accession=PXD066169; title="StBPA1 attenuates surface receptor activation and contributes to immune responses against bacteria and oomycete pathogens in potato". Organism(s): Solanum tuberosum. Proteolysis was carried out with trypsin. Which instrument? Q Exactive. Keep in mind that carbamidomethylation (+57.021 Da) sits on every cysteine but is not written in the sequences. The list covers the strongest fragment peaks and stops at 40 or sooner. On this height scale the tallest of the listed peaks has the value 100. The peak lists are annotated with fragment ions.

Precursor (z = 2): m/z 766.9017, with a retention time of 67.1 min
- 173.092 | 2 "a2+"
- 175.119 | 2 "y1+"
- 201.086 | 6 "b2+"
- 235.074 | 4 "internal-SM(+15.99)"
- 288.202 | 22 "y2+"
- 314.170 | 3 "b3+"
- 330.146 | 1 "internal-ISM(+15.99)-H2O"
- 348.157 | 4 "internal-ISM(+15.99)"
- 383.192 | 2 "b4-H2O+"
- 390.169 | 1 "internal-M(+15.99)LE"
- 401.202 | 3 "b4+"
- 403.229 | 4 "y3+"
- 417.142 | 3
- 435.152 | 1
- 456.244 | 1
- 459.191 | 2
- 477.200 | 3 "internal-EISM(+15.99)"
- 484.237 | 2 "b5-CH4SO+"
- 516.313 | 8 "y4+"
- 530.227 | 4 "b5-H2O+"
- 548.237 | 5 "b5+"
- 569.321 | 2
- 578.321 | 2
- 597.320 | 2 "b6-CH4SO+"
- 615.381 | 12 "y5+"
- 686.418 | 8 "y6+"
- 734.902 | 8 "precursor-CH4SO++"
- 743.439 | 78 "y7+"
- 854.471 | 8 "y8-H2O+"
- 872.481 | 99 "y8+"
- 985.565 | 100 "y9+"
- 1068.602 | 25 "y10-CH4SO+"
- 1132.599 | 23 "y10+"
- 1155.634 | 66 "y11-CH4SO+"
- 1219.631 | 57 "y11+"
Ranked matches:
1. AEISM(+15.99)LEGAVLDIR	high, 99%
Theoretical neutral mass: 1531.7916 Da; Mass error: -1.8 ppm; Share of listed intensity explained: 98%; Cleavages seen: 12 of 13; Protein match: Glutathione S-transferase class-mu 26 kDa isozyme (P08515); Location: 90-103; Species: Schistosoma japonicum; Measured neutral mass: 1531.789 Da; Residues whose order the peaks leave open: A1-E2